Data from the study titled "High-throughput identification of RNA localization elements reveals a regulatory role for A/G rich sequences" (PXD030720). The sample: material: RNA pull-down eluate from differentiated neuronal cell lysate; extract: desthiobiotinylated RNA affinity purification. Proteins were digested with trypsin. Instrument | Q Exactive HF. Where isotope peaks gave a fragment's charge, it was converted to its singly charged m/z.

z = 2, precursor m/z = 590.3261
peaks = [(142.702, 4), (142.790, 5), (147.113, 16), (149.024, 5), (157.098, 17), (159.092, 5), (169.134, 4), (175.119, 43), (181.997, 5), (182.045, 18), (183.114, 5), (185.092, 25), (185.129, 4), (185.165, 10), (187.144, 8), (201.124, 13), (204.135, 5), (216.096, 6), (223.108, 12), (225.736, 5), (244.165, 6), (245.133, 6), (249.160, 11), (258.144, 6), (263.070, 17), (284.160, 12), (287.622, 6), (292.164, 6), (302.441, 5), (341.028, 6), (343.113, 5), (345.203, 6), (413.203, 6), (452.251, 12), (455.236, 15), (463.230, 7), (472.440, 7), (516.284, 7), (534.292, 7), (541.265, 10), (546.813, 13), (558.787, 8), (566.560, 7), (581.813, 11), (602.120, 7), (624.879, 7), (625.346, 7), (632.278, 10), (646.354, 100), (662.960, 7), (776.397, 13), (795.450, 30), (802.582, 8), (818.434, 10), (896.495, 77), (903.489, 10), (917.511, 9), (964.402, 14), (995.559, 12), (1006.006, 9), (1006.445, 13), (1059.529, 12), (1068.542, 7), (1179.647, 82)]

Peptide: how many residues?
The peptide is 12 residues long.

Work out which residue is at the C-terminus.
Lysine, symbol K.

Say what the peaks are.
{"y1": 147.113, "a2": 157.098, "b2": 185.092, "y2": 204.135, "internal VTG": 258.144, "b3": 284.160, "y4": 455.236, "y11^2+": 546.813, "parent-17^2+": 581.813, "y6": 625.346, "y8": 795.450, "y9": 896.495, "y10": 995.559, "parent": 1179.647}

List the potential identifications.
SPVTGLAVHNGK
Match confidence: very strong, 99%

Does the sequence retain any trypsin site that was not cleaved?
None.

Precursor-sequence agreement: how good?
Taking 590.3277 as the calculated m/z, the error equals -2.6 ppm.

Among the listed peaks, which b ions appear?
b2 and b3.

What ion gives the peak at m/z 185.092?
m/z 185.092 represents b2, namely the first 2 residues (SP), charge 1+.